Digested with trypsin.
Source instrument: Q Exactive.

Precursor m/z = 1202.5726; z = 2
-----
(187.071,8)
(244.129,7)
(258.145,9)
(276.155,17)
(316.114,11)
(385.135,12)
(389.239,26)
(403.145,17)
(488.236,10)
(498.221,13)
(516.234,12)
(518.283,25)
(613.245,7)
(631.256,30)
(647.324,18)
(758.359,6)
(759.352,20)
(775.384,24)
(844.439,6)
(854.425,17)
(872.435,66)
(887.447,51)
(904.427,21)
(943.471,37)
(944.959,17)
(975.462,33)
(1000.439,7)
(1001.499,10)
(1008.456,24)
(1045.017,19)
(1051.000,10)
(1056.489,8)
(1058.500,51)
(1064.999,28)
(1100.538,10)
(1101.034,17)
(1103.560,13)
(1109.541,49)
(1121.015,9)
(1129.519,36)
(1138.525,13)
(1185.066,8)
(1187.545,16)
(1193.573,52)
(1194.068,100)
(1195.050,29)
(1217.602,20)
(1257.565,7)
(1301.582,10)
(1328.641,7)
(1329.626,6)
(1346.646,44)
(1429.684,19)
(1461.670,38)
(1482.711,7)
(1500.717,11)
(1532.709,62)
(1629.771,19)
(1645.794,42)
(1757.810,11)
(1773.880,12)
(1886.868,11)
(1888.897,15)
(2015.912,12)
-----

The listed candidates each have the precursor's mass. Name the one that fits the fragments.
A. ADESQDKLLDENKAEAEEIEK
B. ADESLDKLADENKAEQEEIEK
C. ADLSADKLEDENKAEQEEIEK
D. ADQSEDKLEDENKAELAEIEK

Answer B: ADESLDKLADENKAEQEEIEK. Series b and y, matched ions: 17 for A, 40 for B, 26 for C and 11 for D.

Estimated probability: 0.99
Ions assigned: 187.07 b2, 244.13 internal DK, 258.15 y2-H2O, 276.16 y2, 316.11 b3, 385.14 b4-H2O, 389.24 y3, 403.15 b4, 488.24 a5, 498.22 b5-H2O, 516.23 b5, 518.28 y4, 613.25 b6-H2O, 631.26 b6, 647.32 y5, 758.36 y6-NH3, 759.35 b7, 775.38 y6, 844.44 a8, 854.43 b8-H2O, 872.44 b8, 887.45 y15++, 904.43 y7, 943.47 b9, 944.96 y16++, 975.46 y8, 1001.50 y17++, 1008.46 b18++, 1045.02 y18++, 1056.49 b19-NH3++, 1058.50 b10, 1065.00 b19++, 1100.54 y19-H2O++, 1101.03 y19-NH3++, 1103.56 y9, 1109.54 y19++, 1121.02 b20-NH3++, 1129.52 b20++, 1187.55 b11, 1193.57 prec-H2O++, 1194.07 prec-NH3++, 1217.60 y10, 1301.58 b12, 1328.64 y11-H2O, 1329.63 y11-NH3, 1346.65 y11, 1429.68 b13, 1461.67 y12, 1482.71 b14-H2O, 1500.72 b14, 1532.71 y13, 1629.77 b15, 1645.79 y14, 1757.81 b16, 1773.88 y15, 1886.87 b17, 1888.90 y16, 2015.91 b18